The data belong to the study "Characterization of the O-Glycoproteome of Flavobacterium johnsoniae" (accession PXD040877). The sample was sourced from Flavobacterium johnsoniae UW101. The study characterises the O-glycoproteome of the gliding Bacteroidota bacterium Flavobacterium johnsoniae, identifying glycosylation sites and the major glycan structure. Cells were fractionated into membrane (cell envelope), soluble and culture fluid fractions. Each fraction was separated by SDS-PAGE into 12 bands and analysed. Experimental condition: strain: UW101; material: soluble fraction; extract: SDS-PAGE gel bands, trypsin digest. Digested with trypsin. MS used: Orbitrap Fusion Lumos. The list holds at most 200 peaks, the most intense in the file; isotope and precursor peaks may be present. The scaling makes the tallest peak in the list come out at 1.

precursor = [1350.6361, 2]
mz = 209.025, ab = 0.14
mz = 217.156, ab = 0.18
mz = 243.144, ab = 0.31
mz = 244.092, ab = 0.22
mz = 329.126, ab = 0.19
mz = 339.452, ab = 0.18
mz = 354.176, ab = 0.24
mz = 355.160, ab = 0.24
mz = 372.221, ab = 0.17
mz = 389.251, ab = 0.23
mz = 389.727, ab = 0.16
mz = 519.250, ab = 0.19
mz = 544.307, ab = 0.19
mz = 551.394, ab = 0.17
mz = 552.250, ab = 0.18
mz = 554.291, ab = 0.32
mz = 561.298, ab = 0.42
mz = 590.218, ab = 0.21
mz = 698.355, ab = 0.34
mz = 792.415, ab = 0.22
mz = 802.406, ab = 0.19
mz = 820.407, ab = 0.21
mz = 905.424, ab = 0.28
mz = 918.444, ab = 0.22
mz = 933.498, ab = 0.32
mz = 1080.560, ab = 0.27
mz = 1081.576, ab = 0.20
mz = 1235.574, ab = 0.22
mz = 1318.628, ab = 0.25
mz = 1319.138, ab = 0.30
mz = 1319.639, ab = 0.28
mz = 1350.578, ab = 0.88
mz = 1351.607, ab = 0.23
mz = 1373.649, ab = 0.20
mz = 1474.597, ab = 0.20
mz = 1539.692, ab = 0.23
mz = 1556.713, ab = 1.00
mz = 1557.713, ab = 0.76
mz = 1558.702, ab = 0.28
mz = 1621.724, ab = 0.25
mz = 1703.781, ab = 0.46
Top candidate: KNETVTFLFPSHM(ox)AYGYHGDNKK
Posterior probability: 0.90
Modified residues: oxidation on M13
Elemental formula: C122H178N32O36S
Calculated monoisotopic mass: 2699.2802 Da
Precursor mass error: -8.4 ppm
Share of listed intensity explained: 50%
Bonds covered: 8 of 22
Protein match: Peptidyl-prolyl cis-trans isomerase (gldI, A5FHC1)
Position in protein: 141-163
Protein's organism: Flavobacterium johnsoniae
Interpreted peaks: 243.144 -> b2, 354.176 -> b3-18, 355.160 -> b3-17, 372.221 -> y3-17, 389.251 -> y3, 554.291 -> b5-18, 561.298 -> y5, 698.355 -> y6, 802.406 -> b7-18, 820.407 -> b7, 918.444 -> y8, 933.498 -> b8, 1080.560 -> b9, 1235.574 -> y11-64, 1556.713 -> y14-64, 1557.713 -> y14-64+i, 1703.781 -> y15-64